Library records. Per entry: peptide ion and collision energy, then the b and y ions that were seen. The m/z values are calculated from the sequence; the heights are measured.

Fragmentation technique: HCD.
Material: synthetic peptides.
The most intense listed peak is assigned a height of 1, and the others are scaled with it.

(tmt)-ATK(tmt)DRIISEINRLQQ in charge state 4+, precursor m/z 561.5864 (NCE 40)
(437.774 1.00) <b4(2+)>
(491.633 0.90) <b9(3+)>
(147.076 0.67) <y1>
(567.342 0.62) <b11(3+)>
(685.399 0.59) <y11(2+)>
(529.327 0.58) <b10(3+)>
(771.447 0.51) <y6>
(344.219 0.50) <b5(3+)>
(987.522 0.50) <y8>
(658.363 0.49) <y5>
(380.260 0.47) <b3(2+)>
(736.945 0.35) <b9(2+)>
(301.207 0.26) <b1>
(648.379 0.26) <y14(3+)>
(850.509 0.21) <b11(2+)>
(614.697 0.19) <y13(3+)>
(793.488 0.18) <b10(2+)>
(900.490 0.15) <y7>
(448.619 0.12) <b8(3+)>
(619.375 0.12) <b12(3+)>
(699.756 0.10) <b14(3+)>
(1100.606 0.10) <y9>
(419.608 0.09) <b7(3+)>
(515.824 0.09) <b5(2+)>
(572.366 0.09) <b6(2+)>
(1213.690 0.09) <y10>

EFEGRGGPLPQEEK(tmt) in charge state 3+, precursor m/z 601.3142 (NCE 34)
(430.240 1.00) <y5(2+)>
(634.361 0.84) <y3>
(943.463 0.55) <b9>
(505.318 0.49) <y2>
(376.276 0.45) <y1>
(859.472 0.29) <y5>
(763.412 0.25) <y12(2+)>
(762.419 0.24) <y4>
(698.891 0.09) <y11(2+)>
(733.326 0.08) <b7>
(381.713 0.05) <y4(2+)>
(415.693 0.04) <b8(2+)>
(619.283 0.04) <b5>
(277.118 0.03) <b2>
(472.235 0.03) <b9(2+)>
(520.762 0.02) <b10(2+)>
(535.308 0.02) <y7(2+)>

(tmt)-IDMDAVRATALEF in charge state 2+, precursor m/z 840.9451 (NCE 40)
(775.386 1.00) <b5>
(704.349 0.96) <b4>
(458.281 0.82) <b2>
(977.541 0.74) <y9>
(874.454 0.43) <b6>
(1223.609 0.43) <y11>
(343.254 0.36) <b1>
(1338.636 0.22) <y12>
(515.781 0.21) <b7(2+)>
(758.406 0.21) <b12(2+)>
(166.086 0.16) <y1>
(589.322 0.14) <b3>
(637.342 0.13) <b10(2+)>
(601.824 0.12) <b9(2+)>
(693.884 0.11) <b11(2+)>
(807.436 0.08) <y7>
(1092.568 0.05) <y10>

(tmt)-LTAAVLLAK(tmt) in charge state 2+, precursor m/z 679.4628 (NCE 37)
(685.445 1.00) <b5>
(586.376 0.93) <b4>
(798.529 0.84) <b6>
(343.254 0.73) <b1>
(673.481 0.69) <y4>
(447.313 0.67) <y2>
(376.276 0.66) <y1>
(560.397 0.61) <y3>
(1015.671 0.56) <y8>
(515.339 0.48) <b3>
(911.613 0.46) <b7>
(444.302 0.43) <b2>
(772.549 0.38) <y5>
(843.586 0.34) <y6>
(914.624 0.29) <y7>
(982.650 0.25) <b8>

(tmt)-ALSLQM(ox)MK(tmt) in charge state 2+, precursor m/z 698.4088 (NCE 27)
(301.207 1.00) <b1>
(414.291 0.98) <b2>
(614.407 0.66) <b4>
(376.276 0.62) <y1>
(742.466 0.57) <b5>
(501.323 0.55) <b3>
(982.526 0.47) <y6>
(654.352 0.42) <y3>
(782.410 0.41) <y4>
(507.316 0.35) <y2>
(1095.610 0.27) <y7>
(889.501 0.21) <b6>
(895.494 0.20) <y5>
(1020.542 0.17) <b7>

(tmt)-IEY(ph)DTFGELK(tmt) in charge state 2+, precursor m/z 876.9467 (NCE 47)
(376.276 1.00) <y1>
(343.254 0.79) <b1>
(472.297 0.67) <b2>
(830.353 0.42) <b4>
(489.360 0.39) <y2>
(675.424 0.27) <y4>
(715.327 0.13) <b3>
(822.492 0.09) <y5>
(923.540 0.07) <y6>
(618.402 0.06) <y3>
(931.401 0.06) <b5>

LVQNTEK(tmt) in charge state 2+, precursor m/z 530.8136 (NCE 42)
(376.276 1.00) <y1>
(505.318 0.56) <y2>
(606.366 0.46) <y3>
(720.409 0.42) <y4>
(213.160 0.19) <b2>
(848.468 0.12) <y5>

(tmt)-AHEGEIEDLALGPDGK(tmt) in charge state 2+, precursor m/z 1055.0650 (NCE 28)
(433.297 1.00) <y2>
(702.398 0.55) <y5>
(1110.526 0.39) <b8>
(999.604 0.34) <y8>
(567.309 0.26) <b3>
(815.482 0.24) <y6>
(645.377 0.21) <y4>
(1294.648 0.19) <b10>
(886.520 0.18) <y7>
(438.266 0.17) <b2>
(753.373 0.17) <b5>
(1407.732 0.17) <b11>
(904.965 0.16) <y15(2+)>
(1676.833 0.14) <b14>
(301.207 0.12) <b1>
(866.457 0.12) <b6>
(995.500 0.12) <b7>
(1223.611 0.12) <b9>
(1114.631 0.09) <y9>
(1243.673 0.09) <y10>
(1542.821 0.08) <y13>
(1464.753 0.07) <b12>
(376.276 0.06) <y1>
(1356.757 0.06) <y11>
(624.330 0.03) <b4>
(1671.864 0.03) <y14>
(647.827 0.02) <b10(2+)>
(1808.923 0.02) <y15>
(548.324 0.01) <y3>
(555.767 0.01) <b8(2+)>
(612.309 0.01) <b9(2+)>
(1485.800 0.01) <y12>

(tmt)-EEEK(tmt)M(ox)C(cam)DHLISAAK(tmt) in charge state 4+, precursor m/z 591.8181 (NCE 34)
(605.382 1.00) <y4>
(511.907 0.85) <b8(3+)>
(718.466 0.43) <y5>
(698.828 0.32) <b7(2+)>
(549.602 0.31) <b9(3+)>
(518.350 0.26) <y3>
(767.358 0.26) <b8(2+)>
(447.313 0.24) <y2>
(376.276 0.18) <y1>
(587.297 0.16) <b10(3+)>
(487.782 0.06) <b4(2+)>
(561.299 0.04) <b5(2+)>
(616.307 0.04) <b11(3+)>
(831.550 0.04) <y6>
(583.325 0.03) <y11(3+)>
(617.298 0.03) <b3>
(641.315 0.03) <b6(2+)>
(823.900 0.03) <b9(2+)>
(359.213 0.01) <b1>
(484.808 0.01) <y7(2+)>
(639.987 0.01) <b12(3+)>